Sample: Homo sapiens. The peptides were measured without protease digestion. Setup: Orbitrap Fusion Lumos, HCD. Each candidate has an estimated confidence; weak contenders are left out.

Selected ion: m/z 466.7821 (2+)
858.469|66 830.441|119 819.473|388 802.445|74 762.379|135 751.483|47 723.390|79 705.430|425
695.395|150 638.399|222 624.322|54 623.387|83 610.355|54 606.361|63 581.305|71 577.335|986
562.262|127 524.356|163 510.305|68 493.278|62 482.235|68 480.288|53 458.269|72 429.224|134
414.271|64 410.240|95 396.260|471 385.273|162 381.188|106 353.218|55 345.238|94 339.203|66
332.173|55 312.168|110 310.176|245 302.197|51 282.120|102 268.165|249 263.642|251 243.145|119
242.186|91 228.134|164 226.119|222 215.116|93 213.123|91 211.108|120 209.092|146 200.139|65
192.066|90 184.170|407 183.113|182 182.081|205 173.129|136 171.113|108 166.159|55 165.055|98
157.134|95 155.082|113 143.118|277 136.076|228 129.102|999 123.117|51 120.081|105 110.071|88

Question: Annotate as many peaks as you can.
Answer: 136.076 imm(Y) | 182.081 y1 | 200.139 a2 | 211.108 b2-17 | 228.134 b2 | 268.165 int PGL | 310.176 y2 | 339.203 b3-17 | 353.218 y6(2+) | 396.260 int KPGL | 410.240 y7(2+) | 458.269 p-17(2+) | 493.278 b5-17 | 510.305 b5 | 577.335 y5 | 606.361 b6-17 | 623.387 b6 | 705.430 y6 | 751.483 b7 | 802.445 y7-17 | 819.473 y7

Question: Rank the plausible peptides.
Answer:
1. LNKPGLKY [99%]

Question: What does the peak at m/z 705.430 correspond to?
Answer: The annotation at m/z 705.430 is y6, which stands for the last 6 residues (KPGLKY), charge 1+.

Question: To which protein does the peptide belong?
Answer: Aldo-keto reductase family 1 member B10 (AKR1B10, O60218), residues 171 to 178 (other genes whose proteins hold it: 7).

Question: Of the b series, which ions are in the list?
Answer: b2, b5, b6 and b7.

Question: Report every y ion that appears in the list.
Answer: y1, y2, y5, y6 and y7.